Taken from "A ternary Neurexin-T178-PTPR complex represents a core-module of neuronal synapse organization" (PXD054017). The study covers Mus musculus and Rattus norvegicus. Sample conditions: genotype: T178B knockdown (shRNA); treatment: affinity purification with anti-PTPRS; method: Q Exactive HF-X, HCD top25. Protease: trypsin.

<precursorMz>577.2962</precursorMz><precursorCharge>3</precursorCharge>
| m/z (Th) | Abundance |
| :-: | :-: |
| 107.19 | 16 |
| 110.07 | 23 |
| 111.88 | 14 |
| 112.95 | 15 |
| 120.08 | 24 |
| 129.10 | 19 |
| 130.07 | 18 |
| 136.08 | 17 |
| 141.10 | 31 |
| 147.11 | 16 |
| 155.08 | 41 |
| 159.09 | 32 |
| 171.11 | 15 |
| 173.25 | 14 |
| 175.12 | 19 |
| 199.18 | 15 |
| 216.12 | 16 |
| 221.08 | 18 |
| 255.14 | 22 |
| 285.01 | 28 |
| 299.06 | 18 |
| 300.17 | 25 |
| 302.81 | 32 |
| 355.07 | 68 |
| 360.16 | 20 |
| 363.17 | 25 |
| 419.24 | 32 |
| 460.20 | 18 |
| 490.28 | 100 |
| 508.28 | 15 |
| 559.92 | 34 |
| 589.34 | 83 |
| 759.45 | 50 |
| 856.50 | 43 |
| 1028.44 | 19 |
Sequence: IWC(cam)TEPSPGIVAFPR
P(correct): 0.99
Mods: carbamidomethylation on C3
Chemical formula: C80H120N20O21S
Calculated monoisotopic mass: 1728.8658 Da
Mass error: +0.6 ppm
Explained peaks: 175.12 y1; 419.24 y3; 490.28 y4; 589.34 y5; 759.45 y7; 856.50 y8; 300.17 b2; 460.20 b3; 1028.44 b9; 255.14 y2-17; 155.08 internal PG; 171.11 internal GI; 120.08 imm. F; 159.09 imm. W